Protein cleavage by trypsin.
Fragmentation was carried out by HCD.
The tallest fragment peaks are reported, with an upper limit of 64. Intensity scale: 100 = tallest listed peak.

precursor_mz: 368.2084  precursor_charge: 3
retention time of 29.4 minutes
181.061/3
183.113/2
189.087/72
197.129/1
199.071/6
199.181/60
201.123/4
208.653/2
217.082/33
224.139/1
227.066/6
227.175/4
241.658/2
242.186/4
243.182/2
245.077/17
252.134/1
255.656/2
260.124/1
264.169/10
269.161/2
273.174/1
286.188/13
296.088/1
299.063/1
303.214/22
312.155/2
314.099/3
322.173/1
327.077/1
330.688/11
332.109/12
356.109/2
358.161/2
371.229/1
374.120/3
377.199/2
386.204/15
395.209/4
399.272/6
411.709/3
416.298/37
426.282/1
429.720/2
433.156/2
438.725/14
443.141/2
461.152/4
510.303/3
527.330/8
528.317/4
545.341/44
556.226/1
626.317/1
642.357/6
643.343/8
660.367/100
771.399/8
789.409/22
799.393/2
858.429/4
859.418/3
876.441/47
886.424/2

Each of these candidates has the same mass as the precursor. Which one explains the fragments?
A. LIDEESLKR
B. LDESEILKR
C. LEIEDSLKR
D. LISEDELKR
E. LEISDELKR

Option D.

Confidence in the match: 99%
Peak labels: y_2 at 303.214; y_3 at 416.298; y_3^2+ at 208.653; y_4 at 545.341; y_4^2+ at 273.174; y_5 at 660.367; y_5^2+ at 330.688; y_6 at 789.409; y_6^2+ at 395.209; y_7 at 876.441; y_7^2+ at 438.725; b_2 at 227.175; y_2-NH3 at 286.188; y_3-NH3 at 399.272; y_4-H2O at 527.330; y_4-NH3 at 528.317; y_4-H2O^2+ at 264.169; y_5-H2O at 642.357; y_5-NH3 at 643.343; y_5-NH3^2+ at 322.173; y_6-H2O at 771.399; y_6-H2O^2+ at 386.204; y_7-H2O at 858.429; y_7-NH3 at 859.418; y_7-H2O^2+ at 429.720; a_2 at 199.181; internal IS-H2O at 183.113; internal SE-CO at 189.087; internal SE-H2O at 199.071; internal IS at 201.123; internal SE at 217.082; internal ED-H2O at 227.066; internal LK at 242.186; internal ED at 245.077; internal SED-H2O at 314.099; internal SED at 332.109; internal EDE-H2O at 356.109; internal DEL at 358.161; internal ELK at 371.229; internal EDE at 374.120; internal SEDE at 461.152